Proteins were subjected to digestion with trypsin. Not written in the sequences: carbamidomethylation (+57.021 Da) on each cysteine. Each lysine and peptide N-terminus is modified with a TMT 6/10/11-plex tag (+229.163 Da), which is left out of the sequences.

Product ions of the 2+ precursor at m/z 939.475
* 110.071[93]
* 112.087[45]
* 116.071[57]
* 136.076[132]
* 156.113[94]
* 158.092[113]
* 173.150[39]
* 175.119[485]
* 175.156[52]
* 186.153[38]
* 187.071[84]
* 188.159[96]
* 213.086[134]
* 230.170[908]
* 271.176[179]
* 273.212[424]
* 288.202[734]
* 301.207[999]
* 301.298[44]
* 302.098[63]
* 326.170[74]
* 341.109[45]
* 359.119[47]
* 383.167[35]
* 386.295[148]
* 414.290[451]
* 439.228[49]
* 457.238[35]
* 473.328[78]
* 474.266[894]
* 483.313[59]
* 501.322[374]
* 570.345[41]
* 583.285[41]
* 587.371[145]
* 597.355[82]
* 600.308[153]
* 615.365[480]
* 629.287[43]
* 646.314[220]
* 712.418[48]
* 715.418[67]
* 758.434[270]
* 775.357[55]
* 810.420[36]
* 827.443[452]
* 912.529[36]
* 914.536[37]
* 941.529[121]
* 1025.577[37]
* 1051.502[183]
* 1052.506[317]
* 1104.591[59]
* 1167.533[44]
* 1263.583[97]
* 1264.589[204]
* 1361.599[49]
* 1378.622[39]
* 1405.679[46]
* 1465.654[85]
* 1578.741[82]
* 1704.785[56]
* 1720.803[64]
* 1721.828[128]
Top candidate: ALSNPDLYEGDGELR, probability 99%
Mods: only the fixed ones; Elemental formula: C78[13C]4H129N20[15N]O29; Monoisotopic mass: 1876.9370 Da; Share of listed intensity explained: 76%; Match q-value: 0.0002; Order taken from the database: L7-Y8, G10-D11, G12-E13
Identified fragments: y1 at 175.119; y2 at 288.202; y4 at 474.266; y6 at 646.314; y7 at 775.357; y9 at 1051.502; y11 at 1263.583; b1 at 301.207; b2 at 414.290; b3 at 501.322; b4 at 615.365; b5 at 712.418; b6 at 827.443; y1-NH3 at 158.092; y2-NH3 at 271.176; y4-NH3 at 457.238; y6-NH3 at 629.287; b3-H2O at 483.313; b4-H2O at 597.355; b6-NH3 at 810.420; a1 at 273.212; a2 at 386.295; a3 at 473.328; a4 at 587.371; internal EG at 187.071; internal PD at 213.086; internal EGD at 302.098; internal PDL at 326.170; internal EGDG at 359.119; R-NH3 immonium at 112.087; Y immonium at 136.076; tag ion at 230.170